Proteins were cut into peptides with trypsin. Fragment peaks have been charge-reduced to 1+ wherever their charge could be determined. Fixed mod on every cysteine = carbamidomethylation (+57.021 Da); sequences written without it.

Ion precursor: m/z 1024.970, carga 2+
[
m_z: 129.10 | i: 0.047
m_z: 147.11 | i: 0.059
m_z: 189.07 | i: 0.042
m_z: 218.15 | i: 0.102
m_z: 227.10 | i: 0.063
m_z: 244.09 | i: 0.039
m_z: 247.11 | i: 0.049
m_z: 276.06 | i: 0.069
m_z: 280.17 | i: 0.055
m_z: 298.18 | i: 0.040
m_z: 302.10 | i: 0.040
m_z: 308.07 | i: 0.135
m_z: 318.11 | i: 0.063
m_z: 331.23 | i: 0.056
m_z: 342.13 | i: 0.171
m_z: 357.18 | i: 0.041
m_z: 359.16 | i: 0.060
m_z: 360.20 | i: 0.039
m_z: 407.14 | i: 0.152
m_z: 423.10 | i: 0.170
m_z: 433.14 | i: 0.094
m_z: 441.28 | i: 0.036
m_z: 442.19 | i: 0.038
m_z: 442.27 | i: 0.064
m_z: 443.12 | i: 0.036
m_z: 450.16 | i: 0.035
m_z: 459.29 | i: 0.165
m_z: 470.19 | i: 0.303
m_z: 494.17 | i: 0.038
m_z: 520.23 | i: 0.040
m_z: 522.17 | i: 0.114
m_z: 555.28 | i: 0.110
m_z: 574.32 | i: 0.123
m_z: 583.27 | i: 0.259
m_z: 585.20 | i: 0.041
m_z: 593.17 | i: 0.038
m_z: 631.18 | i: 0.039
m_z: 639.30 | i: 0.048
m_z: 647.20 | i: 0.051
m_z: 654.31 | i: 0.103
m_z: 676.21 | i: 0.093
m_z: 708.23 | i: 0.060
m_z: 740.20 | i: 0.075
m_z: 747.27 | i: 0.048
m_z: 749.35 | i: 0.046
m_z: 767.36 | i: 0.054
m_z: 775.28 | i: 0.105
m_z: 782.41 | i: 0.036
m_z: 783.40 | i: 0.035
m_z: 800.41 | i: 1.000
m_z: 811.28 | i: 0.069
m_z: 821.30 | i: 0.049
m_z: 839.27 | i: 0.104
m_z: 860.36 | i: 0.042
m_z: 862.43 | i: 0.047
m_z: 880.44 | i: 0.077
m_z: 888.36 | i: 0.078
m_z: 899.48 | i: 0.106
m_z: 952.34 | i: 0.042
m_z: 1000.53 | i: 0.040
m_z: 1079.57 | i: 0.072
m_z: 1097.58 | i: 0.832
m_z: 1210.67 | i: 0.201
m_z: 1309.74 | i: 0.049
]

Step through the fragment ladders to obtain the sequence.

With a charge of 2+, the precursor at m/z 1024.970 amounts to 2047.925 Da as a neutral molecule.

y ladder, read from the C-terminal end, beginning with water plus a proton (19.018):
y1 147.11: +128.09 = K
y2 218.15: +71.04 = A
y3 331.23: +113.08 = L/I
y4 459.29: +128.06 = Q
y5 574.32: +115.03 = D
y7 800.41: +226.09 = possibly E + P (order not shown)
y8 899.48: +99.07 = V
y9 1000.53: +101.05 = T
y10 1097.58: +97.05 = P
y11 1210.67: +113.09 = L/I
y12 1309.74: +99.07 = V
The gap from the last y ion to the whole peptide (MH+) is 739.19, which corresponds to a gap (residues unknown)

b-ion ladder, read starting at the N-terminus, from a single proton (1.007):
b2 189.07: +188.06 = possibly G + M, or S + T (order not shown)
b3 318.11: +129.04 = E
b4 433.14: +115.03 = D
b5 593.17: +160.03 = C(+57.02)
b6 740.20: +147.03 = M(+15.99)
b7 839.27: +99.07 = V

Together the steps give <gap 188.06>EDCM[+15.9949]VLPTV<gap 226.09>DQLAK, with each open stretch written as its mass. Any L could be I.

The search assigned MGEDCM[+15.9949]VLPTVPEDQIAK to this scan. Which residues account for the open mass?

MG weighs 188.062, for the gap of 188.06.
PE weighs 226.095, for the gap of 226.09.
Total: 2047.926 Da calculated, 2047.925 Da from the precursor.

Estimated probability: 99%
Matched peaks:
129.10,y1-H2O
147.11,y1
189.07,b2
218.15,y2
227.10,internal PE
244.09,internal DQ
247.11,internal M[+15.9949]V
276.06,internal DC
280.17,internal PTV-H2O
298.18,internal PTV
302.10,internal GED
308.07,internal CM[+15.9949]
318.11,b3
331.23,y3
342.13,internal PED
357.18,internal DQI
360.20,internal M[+15.9949]VL
407.14,internal CM[+15.9949]V
423.10,internal DCM[+15.9949]
433.14,b4
441.28,y4-H2O
442.27,y4-NH3
459.29,y4
470.19,internal PEDQ
520.23,internal CM[+15.9949]VL
522.17,internal DCM[+15.9949]V
574.32,y5
583.27,internal PEDQI
593.17,b5
639.30,internal PTVPED
654.31,internal PEDQIA
676.21,b6-CH4SO
740.20,b6
775.28,b7-CH4SO
782.41,y7-H2O
783.40,y7-NH3
800.41,y7
811.28,a7
839.27,b7
888.36,b8-CH4SO
899.48,y8
1000.53,y9
1079.57,y10-H2O
1097.58,y10
1210.67,y11
1309.74,y12